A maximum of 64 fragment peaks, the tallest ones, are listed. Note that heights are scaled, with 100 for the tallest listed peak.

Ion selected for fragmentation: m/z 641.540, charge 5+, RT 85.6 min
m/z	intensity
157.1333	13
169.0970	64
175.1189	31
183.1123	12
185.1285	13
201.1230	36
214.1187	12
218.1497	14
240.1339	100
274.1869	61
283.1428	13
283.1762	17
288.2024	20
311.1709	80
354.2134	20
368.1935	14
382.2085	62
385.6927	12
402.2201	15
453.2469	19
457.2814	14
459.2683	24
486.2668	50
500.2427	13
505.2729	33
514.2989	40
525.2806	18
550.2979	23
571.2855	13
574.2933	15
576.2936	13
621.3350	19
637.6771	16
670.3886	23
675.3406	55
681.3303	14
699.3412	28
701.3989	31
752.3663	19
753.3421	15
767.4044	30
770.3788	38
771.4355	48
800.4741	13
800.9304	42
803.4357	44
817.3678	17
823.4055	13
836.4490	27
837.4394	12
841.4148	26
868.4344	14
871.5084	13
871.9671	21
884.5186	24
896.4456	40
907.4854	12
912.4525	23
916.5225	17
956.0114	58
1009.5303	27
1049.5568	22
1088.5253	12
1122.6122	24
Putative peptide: AATGQAAAGAAAPAAAAPAAAGSDDLTKITGVGPAAAK (0.90)
Mods: none
Elemental formula: C136H227N41O48
Theoretical neutral mass: 3202.6582 Da
Bonds covered: 18 of 37
Protein's organism: Ruegeria pomeroyi
Residues whose order the peaks leave open: A1-A6, A8-G9, P13-A17, G22-S23, D24-K28, G31-V32, P34-A36, A37-K38
Peaks accounted for:
201.1230  y2-NH3
214.1187  internal AAA
218.1497  y2
240.1339  internal AAP
283.1428  b4-H2O
311.1709  internal AAAP
368.1935  internal PAAAG
382.2085  internal PAAAA
457.2814  y5
486.2668  y15+++
500.2427  b6
514.2989  y6
571.2855  b7
637.6771  y21+++
670.3886  y8
681.3303  b9-H2O
699.3412  b9
752.3663  b10-H2O
770.3788  b10
771.4355  y9
800.9304  y17++
823.4055  b11-H2O
836.4490  y18++
841.4148  b11
871.9671  y19++
884.5186  y10
907.4854  y20++
912.4525  b12
956.0114  y21++
Apparently also in the isolation window: RAVPEVDELLKTDGNIR (3+), giving y1 175.1189, y2 288.2024, y4 459.2683, y5 574.2933, y6 675.3406, b7 767.4044, y7 803.4357, b8 896.4456, y8 916.5225, b9 1009.5303, b10 1122.6122

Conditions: Species listed for the study: Alteromonas macleodii and Ruegeria pomeroyi DSS-3. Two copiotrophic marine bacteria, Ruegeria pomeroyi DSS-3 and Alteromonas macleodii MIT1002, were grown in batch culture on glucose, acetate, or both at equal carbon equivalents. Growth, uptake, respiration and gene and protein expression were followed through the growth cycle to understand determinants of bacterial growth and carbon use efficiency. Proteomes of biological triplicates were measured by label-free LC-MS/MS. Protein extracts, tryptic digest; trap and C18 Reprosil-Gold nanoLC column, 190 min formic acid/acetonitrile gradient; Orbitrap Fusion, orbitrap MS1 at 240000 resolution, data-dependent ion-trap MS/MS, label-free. Experimental condition: strain: DSS-3; material: cells; medium: glucose + acetate. The enzyme used for digestion was trypsin. What were the spectra measured on? Orbitrap Fusion.